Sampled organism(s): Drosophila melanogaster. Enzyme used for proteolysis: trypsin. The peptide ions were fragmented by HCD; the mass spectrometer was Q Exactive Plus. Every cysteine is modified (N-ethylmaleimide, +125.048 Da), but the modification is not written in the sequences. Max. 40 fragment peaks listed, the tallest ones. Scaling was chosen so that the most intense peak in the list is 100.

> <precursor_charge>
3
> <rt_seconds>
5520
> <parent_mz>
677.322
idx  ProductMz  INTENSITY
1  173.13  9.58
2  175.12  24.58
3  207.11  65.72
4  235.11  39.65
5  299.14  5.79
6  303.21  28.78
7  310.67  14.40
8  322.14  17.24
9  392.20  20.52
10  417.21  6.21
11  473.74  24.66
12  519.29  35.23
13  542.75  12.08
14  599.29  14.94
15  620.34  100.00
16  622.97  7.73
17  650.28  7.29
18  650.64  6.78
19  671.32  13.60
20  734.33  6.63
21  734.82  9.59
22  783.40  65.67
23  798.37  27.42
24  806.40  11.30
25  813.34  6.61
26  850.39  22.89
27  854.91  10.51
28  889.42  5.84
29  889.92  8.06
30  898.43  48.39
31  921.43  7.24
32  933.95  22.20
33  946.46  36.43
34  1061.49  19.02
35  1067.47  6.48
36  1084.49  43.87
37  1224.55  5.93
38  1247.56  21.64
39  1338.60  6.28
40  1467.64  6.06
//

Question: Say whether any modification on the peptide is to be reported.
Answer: Negative.

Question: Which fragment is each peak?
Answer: 175.12 [y(1)]; 207.11 [a(2)]; 235.11 [b(2)]; 303.21 [y(2)]; 310.67 [y(5)++]; 322.14 [b(3)]; 392.20 [y(6)++]; 417.21 [b(4)-H2O]; 473.74 [y(7)++]; 519.29 [y(4)]; 542.75 [b(9)++]; 599.29 [y(14)+++]; 620.34 [y(5)]; 622.97 [y(15)+++]; 671.32 [p-H2O+++]; 734.33 [y(11)++]; 734.82 [y(11)++ isotope]; 783.40 [y(6)]; 798.37 [y(12)++]; 806.40 [b(7)]; 854.91 [y(13)++]; 889.42 [y(14)-H2O++]; 889.92 [y(14)-NH3++]; 898.43 [y(14)++]; 933.95 [y(15)++]; 946.46 [y(7)]; 1061.49 [y(8)]; 1067.47 [b(9)-NH3]; 1084.49 [b(9)]; 1224.55 [y(9)]; 1247.56 [b(10)]; 1338.60 [y(10)]; 1467.64 [y(11)]

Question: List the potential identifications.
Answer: YASLKENYDYYTSEKR
Probability correct: 99%
Runners-up: none